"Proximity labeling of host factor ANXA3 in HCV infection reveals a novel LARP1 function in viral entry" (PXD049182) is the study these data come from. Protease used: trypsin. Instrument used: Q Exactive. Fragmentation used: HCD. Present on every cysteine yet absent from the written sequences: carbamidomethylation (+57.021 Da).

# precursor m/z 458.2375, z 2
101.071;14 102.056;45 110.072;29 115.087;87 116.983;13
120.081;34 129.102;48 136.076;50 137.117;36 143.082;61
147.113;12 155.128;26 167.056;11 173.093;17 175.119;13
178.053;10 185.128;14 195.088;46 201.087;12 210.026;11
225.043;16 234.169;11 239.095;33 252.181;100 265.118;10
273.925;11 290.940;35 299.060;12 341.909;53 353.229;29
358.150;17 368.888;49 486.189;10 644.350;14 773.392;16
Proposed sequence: AAEQYTPK(+8) - almost certain, 99%
Modified residues: a heavy SILAC label on K8
Formula: C34[13C]6H62N8[15N]2O14
Bond coverage: 5 of 7
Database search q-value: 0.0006
Precursor neutral mass: 914.460 Da
Order taken from the database: Q4-Y5
Ions assigned: imm. Q (101.071), imm. E (102.056), a2 (115.087), imm. Y (136.076), y1-H2O (137.117), b2 (143.082), y1 (155.128), y2-H2O (234.169), y2 (252.181), y3 (353.229), y5 (644.350), y6 (773.392)